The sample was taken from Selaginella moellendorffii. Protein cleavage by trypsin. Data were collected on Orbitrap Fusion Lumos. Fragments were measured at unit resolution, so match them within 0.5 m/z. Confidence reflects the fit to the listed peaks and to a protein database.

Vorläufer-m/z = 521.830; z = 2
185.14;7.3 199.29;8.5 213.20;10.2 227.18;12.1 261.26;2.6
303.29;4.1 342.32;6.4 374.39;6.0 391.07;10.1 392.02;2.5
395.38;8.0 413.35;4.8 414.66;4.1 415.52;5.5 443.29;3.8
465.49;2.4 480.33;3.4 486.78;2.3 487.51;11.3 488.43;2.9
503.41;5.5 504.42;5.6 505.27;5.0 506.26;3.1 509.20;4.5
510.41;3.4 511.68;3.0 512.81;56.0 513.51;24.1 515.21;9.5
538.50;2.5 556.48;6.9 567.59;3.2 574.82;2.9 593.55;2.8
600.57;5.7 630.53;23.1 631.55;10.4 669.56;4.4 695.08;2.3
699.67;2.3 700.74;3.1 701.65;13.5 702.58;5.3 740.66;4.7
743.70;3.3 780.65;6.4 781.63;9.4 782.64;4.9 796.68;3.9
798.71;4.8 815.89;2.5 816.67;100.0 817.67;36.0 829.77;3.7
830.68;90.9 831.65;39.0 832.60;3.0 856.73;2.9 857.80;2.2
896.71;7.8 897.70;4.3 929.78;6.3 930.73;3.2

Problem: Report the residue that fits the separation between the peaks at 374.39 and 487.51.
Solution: It works out to 113.12, which fits leucine or isoleucine (L/I) (residue mass 113.08).

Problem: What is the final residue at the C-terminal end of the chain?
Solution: K, lysine.

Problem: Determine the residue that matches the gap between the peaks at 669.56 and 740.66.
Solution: Between the peaks lies a gap of 71.10, matching alanine (A), for which the residue mass is 71.04.

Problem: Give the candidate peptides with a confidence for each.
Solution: LLDTLLAGVK
P(correct): 99%

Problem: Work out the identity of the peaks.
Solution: y3 = 303.29 | y4 = 374.39 | y5 = 487.51 | y6 = 600.57 | y7 = 701.65 | y8 = 816.67 | y9 = 929.78 | b2 = 227.18 | b3 = 342.32 | b5 = 556.48 | b6 = 669.56 | b7 = 740.66 | b9 = 896.71 | y8-H2O = 798.71 | b5-H2O = 538.50 | a2 = 199.29 | parent-H2O^2 = 512.81 | y5+i = 488.43 | y7+i = 702.58 | y8+i = 817.67 | b9+i = 897.70 | y9+i = 930.73